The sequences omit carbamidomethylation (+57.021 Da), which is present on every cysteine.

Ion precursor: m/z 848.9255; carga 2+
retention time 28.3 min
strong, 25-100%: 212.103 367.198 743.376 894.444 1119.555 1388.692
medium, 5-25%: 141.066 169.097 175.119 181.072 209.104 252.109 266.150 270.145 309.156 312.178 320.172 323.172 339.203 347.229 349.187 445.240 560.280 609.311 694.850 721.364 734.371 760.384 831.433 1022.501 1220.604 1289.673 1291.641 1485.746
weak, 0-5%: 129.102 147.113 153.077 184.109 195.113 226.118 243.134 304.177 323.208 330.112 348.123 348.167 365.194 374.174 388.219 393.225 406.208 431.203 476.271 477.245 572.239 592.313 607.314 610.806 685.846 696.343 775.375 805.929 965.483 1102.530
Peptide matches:
1. [Carbamyl]-PAPPATPGAPTSPAEHR: very strong, 99%
PTMs: carbamylation on the N-terminus | Calculated mass: 1695.8329 Da | Precursor error: +2.1 ppm | Explained intensity: 73% | Backbone bonds with an ion: 13 of 16 | From protein: Distal membrane-arm assembly complex protein 1 (DMAC1, Q96GE9) | Organism: Homo sapiens
Peak annotations: y_11+ 1119.56, y_15++ 743.38, internal PPAT 367.20, y_8+ 894.44, y_14+ 1388.69, b_2+ 212.10, internal APP 266.15, y_15-H2O++ 734.37, y_2+ 312.18, y_11++ 560.28, b_1+ 141.07, y_12+ 1220.60, y_1+ 175.12, internal PGAP 323.17, y_14++ 694.85, y_5+ 609.31, internal PAT 270.15, y_13+ 1291.64, b_3+ 309.16, y_10+ 1022.50, internal AP 169.10, y_15+ 1485.75, y_11-NH3+ 1102.53, b_5+ 477.25, a_2+ 184.11, internal PP 195.11, y_14-H2O++ 685.85, y_9+ 965.48, internal PGA 226.12, y_6+ 696.34, b_4+ 406.21, y_12++ 610.81

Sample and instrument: Organism of origin: Homo sapiens. Sample details: clinical group: histologically normal; time: adult; material: CD4+ T cells; extract: basic reversed-phase peptide fractionation; method: basic reversed-phase fractionation, LTQ Orbitrap Elite; fraction: 21. The protein sample was treated with trypsin for digestion. The technique used to fragment the peptides was HCD.